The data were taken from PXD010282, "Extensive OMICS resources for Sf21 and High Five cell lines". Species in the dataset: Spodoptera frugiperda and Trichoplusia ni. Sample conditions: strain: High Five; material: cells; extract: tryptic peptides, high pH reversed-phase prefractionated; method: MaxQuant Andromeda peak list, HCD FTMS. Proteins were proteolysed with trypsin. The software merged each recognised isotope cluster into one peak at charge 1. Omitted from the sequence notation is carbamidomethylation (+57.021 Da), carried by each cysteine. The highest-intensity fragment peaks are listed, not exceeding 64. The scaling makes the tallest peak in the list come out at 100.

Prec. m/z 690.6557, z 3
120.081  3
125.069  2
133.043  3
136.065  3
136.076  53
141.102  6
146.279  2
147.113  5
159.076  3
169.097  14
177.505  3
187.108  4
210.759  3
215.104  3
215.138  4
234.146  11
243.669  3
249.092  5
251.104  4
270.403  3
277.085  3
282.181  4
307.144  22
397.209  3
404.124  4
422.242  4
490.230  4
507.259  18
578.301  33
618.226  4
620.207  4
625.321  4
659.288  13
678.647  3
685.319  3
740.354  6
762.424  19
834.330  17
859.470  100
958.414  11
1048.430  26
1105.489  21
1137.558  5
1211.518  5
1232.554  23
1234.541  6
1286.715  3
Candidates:
* ITSECQDVDYPAIASICK	0.99
Theoretical neutral mass: 2068.9445 Da
Precursor mass error: +0.4 ppm
Explained intensity: 70%
Cleavages seen: 11 of 17
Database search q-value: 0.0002
Protein match: Pulmonary surfactant-associated protein B (LOC113497828, A0A7E5VYH6)
Residues: 95-112
Species: Trichoplusia ni
Ion assignments: 133.043 [C(cam) immonium], 136.076 [Y immonium], 141.102 [int. PA-CO], 147.113 [y1], 159.076 [int. AS], 169.097 [int. PA], 187.108 [int. DV-CO], 215.104 [int. DV], 215.138 [b2], 282.181 [int. PAI], 307.144 [y2], 404.124 [int. CQD], 490.230 [y4-NH3], 507.259 [y4], 578.301 [y5], 740.354 [y13++], 762.424 [y7], 834.330 [b7], 859.470 [y8], 1048.430 [b9], 1137.558 [y10]